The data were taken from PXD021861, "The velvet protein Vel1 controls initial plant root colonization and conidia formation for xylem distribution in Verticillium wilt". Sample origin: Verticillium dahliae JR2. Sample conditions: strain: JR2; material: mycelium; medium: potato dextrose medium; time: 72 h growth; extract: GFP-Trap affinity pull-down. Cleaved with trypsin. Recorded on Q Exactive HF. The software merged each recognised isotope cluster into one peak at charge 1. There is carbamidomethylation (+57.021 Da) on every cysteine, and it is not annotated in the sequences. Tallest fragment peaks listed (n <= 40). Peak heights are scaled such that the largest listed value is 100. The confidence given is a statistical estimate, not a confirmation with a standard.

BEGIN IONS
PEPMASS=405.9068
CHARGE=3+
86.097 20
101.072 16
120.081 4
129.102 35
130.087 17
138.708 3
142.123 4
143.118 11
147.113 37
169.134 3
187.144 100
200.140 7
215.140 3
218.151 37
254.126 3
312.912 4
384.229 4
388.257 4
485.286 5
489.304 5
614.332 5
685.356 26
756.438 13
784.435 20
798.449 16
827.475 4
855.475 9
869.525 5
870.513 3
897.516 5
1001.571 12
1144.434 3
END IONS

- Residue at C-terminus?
  Lysine [K].

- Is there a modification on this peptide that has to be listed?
  Modifications to report: none.

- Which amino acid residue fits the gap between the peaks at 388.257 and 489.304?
  It works out to 101.047, which fits threonine (T) (residue mass 101.048).

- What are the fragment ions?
  L/I immonium 86.097, y_1-H2O 129.102, y_1-NH3 130.087, y_1 147.113, a_2 187.144, y_2-H2O 200.140, b_2 215.140, y_2 218.151, y_4 388.257, b_4 485.286, y_5 489.304, y_8-H2O 869.525, y_8-NH3 870.513, y_9 1001.571

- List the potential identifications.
  1) TLNRLETAVAK | near certain

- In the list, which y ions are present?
  y1, y2, y4, y5 and y9.

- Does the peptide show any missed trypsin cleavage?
  Yes, 1: after R4.

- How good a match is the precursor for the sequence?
  m/z (calc) = 405.9067; error = +0.2 ppm.